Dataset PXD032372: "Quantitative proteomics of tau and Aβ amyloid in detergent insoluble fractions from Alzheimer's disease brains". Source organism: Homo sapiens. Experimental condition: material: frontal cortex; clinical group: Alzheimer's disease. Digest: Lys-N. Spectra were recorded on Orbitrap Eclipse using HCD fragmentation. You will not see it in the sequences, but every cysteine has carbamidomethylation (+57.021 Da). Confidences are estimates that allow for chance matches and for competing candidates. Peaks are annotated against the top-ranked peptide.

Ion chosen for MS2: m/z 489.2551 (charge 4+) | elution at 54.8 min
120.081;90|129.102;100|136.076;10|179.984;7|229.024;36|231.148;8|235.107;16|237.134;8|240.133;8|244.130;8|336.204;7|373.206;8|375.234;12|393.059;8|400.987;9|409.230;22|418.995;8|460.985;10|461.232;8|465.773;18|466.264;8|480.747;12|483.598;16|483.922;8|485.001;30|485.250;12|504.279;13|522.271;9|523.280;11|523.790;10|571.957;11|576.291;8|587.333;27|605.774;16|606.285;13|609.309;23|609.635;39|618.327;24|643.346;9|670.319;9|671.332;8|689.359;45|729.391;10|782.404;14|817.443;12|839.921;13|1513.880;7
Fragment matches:
mz,ion
375.234,y3 +SRL
504.279,y4 +E
618.327,y5 +N
689.359,y6 +A
817.443,y7 +K
409.230,y7^2+
465.773,y8^2+ +L
523.280,y9^2+ +D
587.333,y10^2+ +K
483.598,y12^3+ +FQ
782.404,y13^2+ +D
839.921,y14^2+ +D
609.309,y15^3+ +F
244.130,y4-NH3^2+
485.001,precursor-NH3^4+
120.081,immonium F
485.250,precursor-NH3^4+ isotope
Best hit: KFDDFQKDLKANESRL
Certainty: secure, 99%
Modified residues: none
Elemental formula: C86H136N24O28
Calculated monoisotopic mass: 1952.9956 Da
Precursor error: -2.2 ppm
Explained intensity: 48%
Cleavages seen: 12 of 15
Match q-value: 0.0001
Protein match: Spectrin alpha chain, non-erythrocytic 1 (SPTAN1, Q13813)
Residues: 1132-1147
Order not fixed by the main ion series: F5-Q6, S14-L16